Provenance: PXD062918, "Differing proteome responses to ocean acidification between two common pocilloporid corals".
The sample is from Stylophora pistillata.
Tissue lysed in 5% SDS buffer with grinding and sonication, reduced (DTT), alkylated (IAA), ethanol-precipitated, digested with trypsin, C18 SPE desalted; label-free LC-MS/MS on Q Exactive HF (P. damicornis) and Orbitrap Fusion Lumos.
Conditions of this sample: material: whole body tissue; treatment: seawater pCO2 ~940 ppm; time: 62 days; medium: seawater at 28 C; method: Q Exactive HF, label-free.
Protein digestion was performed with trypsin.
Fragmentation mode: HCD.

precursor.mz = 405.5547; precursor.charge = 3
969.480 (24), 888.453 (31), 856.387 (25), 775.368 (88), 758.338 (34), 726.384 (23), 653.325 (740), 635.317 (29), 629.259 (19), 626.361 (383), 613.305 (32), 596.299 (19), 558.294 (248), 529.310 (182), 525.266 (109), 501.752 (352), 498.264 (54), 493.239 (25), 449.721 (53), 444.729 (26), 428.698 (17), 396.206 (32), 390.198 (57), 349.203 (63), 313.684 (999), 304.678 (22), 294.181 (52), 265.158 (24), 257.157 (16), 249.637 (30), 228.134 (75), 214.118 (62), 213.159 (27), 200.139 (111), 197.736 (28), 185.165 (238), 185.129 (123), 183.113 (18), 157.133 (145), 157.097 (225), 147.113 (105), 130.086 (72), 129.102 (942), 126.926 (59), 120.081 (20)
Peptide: VLNINRDNEK
Estimated probability: 0.99
Theoretical neutral mass: 1213.6415 Da
Mass error: +0.6 ppm
Bonds covered: 6 of 9
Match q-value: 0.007
Neutral mass: 1213.642 Da
Stretches of unproven order: N5-D7, N8-E9
Assignments:
  129.102 y1-H2O
  501.752 y8++
  558.294 y9++
  185.165 a2
  147.113 y1
  775.368 y6
  130.086 y1-NH3
  390.198 y3
  758.338 y6-NH3
  888.453 y7
  213.159 b2
  444.729 y7++
  493.239 y8-NH3++
Likely interfering peptide: GVGASGSFK [z=2] - b2 157.097, b3 214.118, y2 294.181, y5 525.266, y6 596.299, y7 653.325